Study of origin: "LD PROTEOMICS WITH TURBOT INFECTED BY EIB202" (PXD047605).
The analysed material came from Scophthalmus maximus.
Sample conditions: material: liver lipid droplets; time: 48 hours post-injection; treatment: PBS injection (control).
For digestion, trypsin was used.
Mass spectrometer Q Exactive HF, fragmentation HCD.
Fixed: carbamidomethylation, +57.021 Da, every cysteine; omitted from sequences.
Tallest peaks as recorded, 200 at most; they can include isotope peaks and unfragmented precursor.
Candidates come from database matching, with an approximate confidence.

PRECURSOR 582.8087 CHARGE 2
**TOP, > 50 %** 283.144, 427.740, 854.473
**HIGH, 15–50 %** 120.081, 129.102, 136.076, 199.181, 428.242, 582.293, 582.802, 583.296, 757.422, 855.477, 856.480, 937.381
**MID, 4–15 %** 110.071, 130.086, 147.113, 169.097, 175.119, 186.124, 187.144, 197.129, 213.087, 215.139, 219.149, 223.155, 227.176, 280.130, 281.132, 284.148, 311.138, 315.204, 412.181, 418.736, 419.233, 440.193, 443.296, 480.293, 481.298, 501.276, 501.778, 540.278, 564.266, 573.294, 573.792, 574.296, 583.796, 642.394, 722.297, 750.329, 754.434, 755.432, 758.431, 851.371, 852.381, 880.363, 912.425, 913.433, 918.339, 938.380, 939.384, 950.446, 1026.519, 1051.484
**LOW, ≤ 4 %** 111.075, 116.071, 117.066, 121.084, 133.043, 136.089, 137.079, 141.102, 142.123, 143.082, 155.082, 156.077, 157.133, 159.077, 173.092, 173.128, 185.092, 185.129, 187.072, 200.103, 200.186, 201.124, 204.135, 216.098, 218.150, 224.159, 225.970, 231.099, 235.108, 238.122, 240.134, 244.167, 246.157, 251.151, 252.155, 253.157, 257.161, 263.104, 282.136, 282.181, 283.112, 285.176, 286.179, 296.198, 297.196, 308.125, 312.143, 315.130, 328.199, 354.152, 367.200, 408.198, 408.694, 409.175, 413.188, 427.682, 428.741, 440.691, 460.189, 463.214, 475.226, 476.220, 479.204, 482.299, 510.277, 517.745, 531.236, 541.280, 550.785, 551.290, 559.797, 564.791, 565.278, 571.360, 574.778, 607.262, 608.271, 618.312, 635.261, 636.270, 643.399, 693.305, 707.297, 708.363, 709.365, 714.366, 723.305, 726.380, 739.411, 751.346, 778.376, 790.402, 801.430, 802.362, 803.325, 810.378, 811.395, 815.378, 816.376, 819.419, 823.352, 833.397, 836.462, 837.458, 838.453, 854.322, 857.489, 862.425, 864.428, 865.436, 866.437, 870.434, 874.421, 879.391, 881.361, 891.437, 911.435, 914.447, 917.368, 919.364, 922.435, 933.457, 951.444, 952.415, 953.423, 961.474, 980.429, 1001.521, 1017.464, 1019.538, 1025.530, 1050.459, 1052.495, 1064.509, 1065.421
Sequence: YFPDAQKPAK [firm, 99%]
Mods: none
Calculated mass: 1163.5975 Da
Explained intensity: 52%
Bonds covered: 9 of 9
Species: Scophthalmus maximus
Stretches of unproven order: none
Assignments:
120.081	imm. F
121.084	imm. F 13C
129.102	y1-H2O
130.086	y1-NH3
136.076	imm. Y
137.079	imm. Y 13C
141.102	int PA-CO
147.113	y1
159.077	int DA-CO
169.097	int PA
185.092	int PD-CO
187.072	int DA
200.103	int AQ
201.124	y2-NH3
213.087	int PD
218.150	y2
257.161	int QK
283.144	a2
284.148	a2 13C
311.138	b2
312.143	b2 13C
315.130	int DAQ
315.204	y3
328.199	int AQK
412.181	int PDAQ
413.188	int PDAQ 13C
418.736	y8-H2O^2
419.233	y8-H2O^2 13C
427.740	y8^2
428.242	y8^2 13C
428.741	y8^2 13C2
443.296	y4
501.276	y9^2
501.778	y9^2 13C
540.278	int PDAQK
541.280	int PDAQK 13C
571.360	y5
642.394	y6
643.399	y6 13C
739.411	y7-H2O
757.422	y7
758.431	y7 13C
836.462	y8-H2O
837.458	y8-H2O 13C
854.473	y8
855.477	y8 13C
856.480	y8 13C2
857.489	y8 13C3
Likely co-fragmented peptide: LIGGTDQCSGR (2+), giving y1 175.119, b2 227.176, y4 479.204, y5 607.262, y8 880.363, y9 937.381, y10 1050.459